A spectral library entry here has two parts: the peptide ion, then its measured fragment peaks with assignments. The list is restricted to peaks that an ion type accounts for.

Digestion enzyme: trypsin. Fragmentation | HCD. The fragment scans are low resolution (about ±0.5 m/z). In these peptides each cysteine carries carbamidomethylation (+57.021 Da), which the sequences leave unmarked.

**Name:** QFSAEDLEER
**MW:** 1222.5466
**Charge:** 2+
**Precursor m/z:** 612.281
m/z;Intensity;assignment
433.08;1000;y(3)
678.39;747;b(6)
304.04;508;y(2)
546.17;405;y(4)
175.12;286;y(1)
120.08;269;immonium F
276.05;199;b(2)
679.40;156;b(6) 13C
434.09;97;b(4)
548.28;69;y(9)++
Probability correct: 99%